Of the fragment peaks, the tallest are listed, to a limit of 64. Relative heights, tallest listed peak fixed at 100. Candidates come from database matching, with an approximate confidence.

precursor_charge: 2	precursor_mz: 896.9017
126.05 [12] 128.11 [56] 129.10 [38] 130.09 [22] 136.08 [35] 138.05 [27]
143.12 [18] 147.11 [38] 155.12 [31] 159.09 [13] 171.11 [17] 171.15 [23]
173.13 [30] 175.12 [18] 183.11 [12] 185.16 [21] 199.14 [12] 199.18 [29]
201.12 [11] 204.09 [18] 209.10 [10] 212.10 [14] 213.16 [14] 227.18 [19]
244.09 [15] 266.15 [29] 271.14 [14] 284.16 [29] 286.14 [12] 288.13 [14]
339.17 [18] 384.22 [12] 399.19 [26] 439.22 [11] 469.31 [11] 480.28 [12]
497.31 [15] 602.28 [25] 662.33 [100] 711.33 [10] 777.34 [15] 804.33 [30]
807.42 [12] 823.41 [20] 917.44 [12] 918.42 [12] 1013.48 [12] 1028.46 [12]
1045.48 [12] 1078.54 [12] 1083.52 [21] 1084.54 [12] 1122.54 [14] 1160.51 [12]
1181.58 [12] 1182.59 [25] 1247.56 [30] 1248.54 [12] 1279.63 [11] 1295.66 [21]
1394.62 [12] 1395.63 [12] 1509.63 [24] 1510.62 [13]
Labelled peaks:
  128.11 a1
  129.10 y1-H2O
  130.09 y1-NH3
  136.08 immonium Y
  147.11 y1
  266.15 b2-H2O
  284.16 b2
  399.19 b3
  439.22 y3
  602.28 y4
  804.33 y6
  917.44 y7
  1028.46 y8-NH3
  1045.48 y8
  1160.51 y9
  1247.56 y10
  1394.62 y11
  1395.63 y11 isotope
  1509.63 y12
Rank 1: (+42.01)-LQDFSDQLSDYYEK (85%) / anything else (15%)
Elemental formula: C80H113N17O30; Mass error: +2.7 ppm; Matched intensity: 37%; Cleavages seen: 10 of 13; Protein match: Apolipoprotein B-100 (APOB, P04114); Organism: Homo sapiens; Measured neutral mass: 1791.789 Da

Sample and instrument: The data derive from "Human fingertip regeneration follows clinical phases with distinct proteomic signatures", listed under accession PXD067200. The specimen is from Homo sapiens. The sample: material: wound fluid; clinical group: fingertip amputation wound; treatment: silicone finger cap. Enzyme used for proteolysis: trypsin. Note that the instrument was Q Exactive HF.